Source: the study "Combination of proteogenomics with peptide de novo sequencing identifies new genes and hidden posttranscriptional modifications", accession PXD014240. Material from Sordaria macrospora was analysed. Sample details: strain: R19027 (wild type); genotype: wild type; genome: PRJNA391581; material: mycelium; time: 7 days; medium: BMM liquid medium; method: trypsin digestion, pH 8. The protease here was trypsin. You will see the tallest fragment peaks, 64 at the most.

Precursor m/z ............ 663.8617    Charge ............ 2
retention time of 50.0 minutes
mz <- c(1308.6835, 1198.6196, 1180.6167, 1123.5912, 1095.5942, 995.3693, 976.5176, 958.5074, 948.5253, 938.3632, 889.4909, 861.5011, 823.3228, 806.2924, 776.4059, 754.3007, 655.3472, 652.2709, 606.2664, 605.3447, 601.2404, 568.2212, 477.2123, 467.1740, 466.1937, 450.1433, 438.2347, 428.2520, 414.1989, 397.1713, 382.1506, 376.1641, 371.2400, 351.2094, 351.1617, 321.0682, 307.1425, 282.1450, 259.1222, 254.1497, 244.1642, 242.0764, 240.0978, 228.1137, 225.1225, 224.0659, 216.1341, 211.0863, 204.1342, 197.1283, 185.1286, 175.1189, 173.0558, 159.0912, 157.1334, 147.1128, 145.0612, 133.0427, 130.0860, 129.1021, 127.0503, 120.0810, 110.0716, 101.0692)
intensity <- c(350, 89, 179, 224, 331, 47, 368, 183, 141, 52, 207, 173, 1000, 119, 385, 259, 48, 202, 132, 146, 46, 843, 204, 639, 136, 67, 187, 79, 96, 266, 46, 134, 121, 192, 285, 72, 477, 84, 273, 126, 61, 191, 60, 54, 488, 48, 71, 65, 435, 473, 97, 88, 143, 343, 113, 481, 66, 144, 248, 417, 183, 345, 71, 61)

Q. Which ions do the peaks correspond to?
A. 147.1128 y1+, 204.1342 y2+, 438.2347 y4+, 605.3447 b5+, 776.4059 b7+, 889.4909 b8+, 976.5176 b9+, 1123.5912 b10+, 1180.6167 b11+, 129.1021 y1-H2O+, 130.0860 y1-NH3+, 958.5074 b9-H2O+, 861.5011 a8+, 948.5253 a9+, 1095.5942 a10+, 655.3472 precursor-NH3++, 120.0810 imm. F

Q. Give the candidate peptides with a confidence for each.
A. RTSLFGNLSFGK
Probability correct: 0.98

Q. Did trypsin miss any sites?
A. 1 in total, after R1.

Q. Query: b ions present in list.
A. b5, b7, b8, b9, b10 and b11.

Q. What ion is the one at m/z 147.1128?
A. m/z 147.1128 is assigned as y1+, that is, the last residue (K), charge 1+.

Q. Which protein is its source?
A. PH domain-containing protein (SMACR_00211, A0A8S9A1B3), residues 338 to 349.